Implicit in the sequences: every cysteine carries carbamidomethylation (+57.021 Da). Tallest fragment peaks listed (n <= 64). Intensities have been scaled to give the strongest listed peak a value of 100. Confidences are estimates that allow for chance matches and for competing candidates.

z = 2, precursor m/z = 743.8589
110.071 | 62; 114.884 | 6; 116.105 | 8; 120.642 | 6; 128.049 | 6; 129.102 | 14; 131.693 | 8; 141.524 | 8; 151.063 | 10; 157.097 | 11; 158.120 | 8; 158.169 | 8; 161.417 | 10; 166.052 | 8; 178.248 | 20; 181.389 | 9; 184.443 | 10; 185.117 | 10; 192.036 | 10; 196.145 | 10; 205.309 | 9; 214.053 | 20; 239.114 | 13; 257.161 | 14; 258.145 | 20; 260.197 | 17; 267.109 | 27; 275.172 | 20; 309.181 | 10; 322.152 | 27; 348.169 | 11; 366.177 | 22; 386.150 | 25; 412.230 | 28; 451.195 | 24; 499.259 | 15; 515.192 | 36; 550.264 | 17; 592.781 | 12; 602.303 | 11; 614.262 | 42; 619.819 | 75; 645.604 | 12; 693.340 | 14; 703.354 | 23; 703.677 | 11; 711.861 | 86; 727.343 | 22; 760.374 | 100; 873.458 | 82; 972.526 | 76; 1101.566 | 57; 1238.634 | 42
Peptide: TM(ox)HEVIGGFSHQK (confident)
Modified residues: oxidation on M2 | Molecular formula: C64H99N19O20S | Monoisotopic mass: 1485.7034 Da | Mass error: -0.1 ppm | Intensity explained: 79% | Backbone bonds with an ion: 10 of 12 | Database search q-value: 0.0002 | Precursor neutral mass: 1485.703 Da | Termini: one end was not made by the enzyme | Order taken from the database: G8-F9, Q12-K13
What each peak is:
760.374 y7
711.861 prec-CH4SO(2+)
873.458 y8
972.526 y9
619.819 y11(2+)
110.071 imm H
1101.566 y10
1238.634 y11
614.262 b5
515.192 b4
412.230 y3
322.152 b3-CH4SO
267.109 int(HE)
386.150 b3
451.195 b4-CH4SO
703.354 y6
366.177 int(HEV)
727.343 b6
275.172 y2
258.145 y2-NH3
550.264 b5-CH4SO
499.259 y4
129.102 y1-H2O
257.161 y2-H2O
693.340 y12(2+)
239.114 int(HE-CO)
348.169 int(HEV-H2O)

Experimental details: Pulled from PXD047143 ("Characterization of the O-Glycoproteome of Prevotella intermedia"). The sample comes from Prevotella intermedia ATCC 25611 = DSM 20706. Sample details: strain: ATCC 25611. The protease here was trypsin. Spectra from Orbitrap Fusion Lumos.